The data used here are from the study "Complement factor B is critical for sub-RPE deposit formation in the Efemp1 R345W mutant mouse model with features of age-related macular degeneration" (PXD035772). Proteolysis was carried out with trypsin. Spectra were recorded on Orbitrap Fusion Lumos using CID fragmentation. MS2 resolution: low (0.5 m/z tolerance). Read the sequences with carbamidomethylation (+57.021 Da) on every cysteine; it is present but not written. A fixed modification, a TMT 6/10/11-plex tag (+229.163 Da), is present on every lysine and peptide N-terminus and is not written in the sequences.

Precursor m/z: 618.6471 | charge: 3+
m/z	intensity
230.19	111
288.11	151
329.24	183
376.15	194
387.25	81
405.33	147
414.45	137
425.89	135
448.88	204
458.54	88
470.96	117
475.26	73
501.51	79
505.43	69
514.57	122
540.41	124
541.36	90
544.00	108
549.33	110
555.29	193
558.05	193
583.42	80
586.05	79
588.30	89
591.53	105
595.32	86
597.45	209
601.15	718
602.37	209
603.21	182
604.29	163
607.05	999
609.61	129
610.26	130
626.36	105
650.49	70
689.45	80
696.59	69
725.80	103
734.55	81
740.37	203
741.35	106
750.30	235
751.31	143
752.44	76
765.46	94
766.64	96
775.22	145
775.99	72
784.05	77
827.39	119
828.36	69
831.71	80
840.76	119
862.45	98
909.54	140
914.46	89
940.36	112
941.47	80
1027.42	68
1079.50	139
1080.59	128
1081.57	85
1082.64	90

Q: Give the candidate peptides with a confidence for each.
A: VPEANSSW[Trp->Kynurenin]M[Oxidation]DTVIR
Conf.: 90%

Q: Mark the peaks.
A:
* 288.11 = y2
* 329.24 = b1
* 387.25 = y3
* 470.96 = y7++
* 555.29 = b3
* 626.36 = b4 or b9++
* 650.49 = y11++
* 734.55 = b11++
* 740.37 = b5
* 741.35 = b5 M+1
* 750.30 = y6
* 751.31 = y6 M+1
* 784.05 = b12++
* 827.39 = b6
* 828.36 = b6 M+1
* 914.46 = b7
* 940.36 = y7
* 941.47 = y7 M+1
* 1027.42 = y8

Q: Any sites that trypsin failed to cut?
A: None present.

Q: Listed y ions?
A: y2, y3, y6, y7, y8 and y11.

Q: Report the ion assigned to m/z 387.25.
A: The peak at m/z 387.25 is the ion y3, which here means the last 3 residues (VIR), charge 1+.